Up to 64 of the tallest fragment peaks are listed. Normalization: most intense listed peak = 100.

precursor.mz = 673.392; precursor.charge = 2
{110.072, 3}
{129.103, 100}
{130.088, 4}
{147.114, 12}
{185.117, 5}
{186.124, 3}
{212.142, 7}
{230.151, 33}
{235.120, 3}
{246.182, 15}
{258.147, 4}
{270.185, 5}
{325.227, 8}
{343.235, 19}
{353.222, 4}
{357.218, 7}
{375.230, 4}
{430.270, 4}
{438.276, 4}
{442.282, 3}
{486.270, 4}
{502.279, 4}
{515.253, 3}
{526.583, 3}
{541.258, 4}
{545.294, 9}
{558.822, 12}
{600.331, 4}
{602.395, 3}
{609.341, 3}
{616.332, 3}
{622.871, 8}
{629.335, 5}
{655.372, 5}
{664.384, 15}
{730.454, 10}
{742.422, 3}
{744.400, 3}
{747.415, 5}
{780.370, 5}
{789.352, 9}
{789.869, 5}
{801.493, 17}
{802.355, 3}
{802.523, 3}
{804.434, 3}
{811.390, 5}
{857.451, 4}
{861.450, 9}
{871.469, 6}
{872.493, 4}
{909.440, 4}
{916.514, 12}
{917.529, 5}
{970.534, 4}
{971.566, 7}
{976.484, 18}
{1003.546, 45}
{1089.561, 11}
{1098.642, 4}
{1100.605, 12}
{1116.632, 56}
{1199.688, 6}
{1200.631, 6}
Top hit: TKLSDAGAKVEVK
Certainty: very high
Close rivals: none
Mods: none
Molecular formula: C58H104N16O20
From protein: Large ribosomal subunit protein bL12 (rplL, A0A8S0WEH6)
Protein positions: 114-126
Species: Acididesulfobacillus acetoxydans
Observed mass: 1344.769 Da
Order taken from the database: G7-A8
Marked peaks:
{110.072, 3} = ?
{129.103, 100} = y1-H2O
{130.088, 4} = y1-NH3
{147.114, 12} = y1
{185.117, 5} = ?
{186.124, 3} = ?
{212.142, 7} = b2-H2O
{230.151, 33} = b2
{235.120, 3} = ?
{246.182, 15} = y2
{258.147, 4} = ?
{270.185, 5} = ?
{325.227, 8} = b3-H2O
{343.235, 19} = b3
{353.222, 4} = ?
{357.218, 7} = y3-H2O
{375.230, 4} = y3
{430.270, 4} = b4
{438.276, 4} = ?
{442.282, 3} = ?
{486.270, 4} = ?
{502.279, 4} = y10^2+
{515.253, 3} = ?
{526.583, 3} = ?
{541.258, 4} = ?
{545.294, 9} = b5
{558.822, 12} = y11^2+
{600.331, 4} = b12^2+
{602.395, 3} = y5
{609.341, 3} = ?
{616.332, 3} = b6
{622.871, 8} = y12^2+
{629.335, 5} = ?
{655.372, 5} = ?
{664.384, 15} = precursor-H2O^2+
{730.454, 10} = y7
{742.422, 3} = ?
{744.400, 3} = b8
{747.415, 5} = ?
{780.370, 5} = ?
{789.352, 9} = ?
{789.869, 5} = ?
{801.493, 17} = y8
{802.355, 3} = ?
{802.523, 3} = ?
{804.434, 3} = ?
{811.390, 5} = ?
{857.451, 4} = ?
{861.450, 9} = ?
{871.469, 6} = ?
{872.493, 4} = b9
{909.440, 4} = ?
{916.514, 12} = y9
{917.529, 5} = ?
{970.534, 4} = ?
{971.566, 7} = b10
{976.484, 18} = ?
{1003.546, 45} = y10
{1089.561, 11} = ?
{1098.642, 4} = y11-H2O
{1100.605, 12} = b11
{1116.632, 56} = y11
{1199.688, 6} = b12
{1200.631, 6} = ?

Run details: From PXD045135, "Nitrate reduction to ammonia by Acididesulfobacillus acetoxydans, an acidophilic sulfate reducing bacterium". Taxonomy: Acididesulfobacillus acetoxydans. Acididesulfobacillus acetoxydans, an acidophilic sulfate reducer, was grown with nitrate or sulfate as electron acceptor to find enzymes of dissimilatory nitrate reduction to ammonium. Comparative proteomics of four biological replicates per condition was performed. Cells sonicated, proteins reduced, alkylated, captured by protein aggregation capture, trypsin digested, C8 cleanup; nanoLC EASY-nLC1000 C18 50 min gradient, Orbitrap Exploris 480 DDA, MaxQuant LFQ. Recorded for this sample: strain: DSM 29876; material: cells; medium: anoxic basal medium with glycerol and yeast extract; time: mid-exponential phase; treatment: sulfate as electron acceptor (20 mM sulfate). Cleavage enzyme: trypsin. Instrument: Orbitrap Exploris 480 (fragmentation by HCD).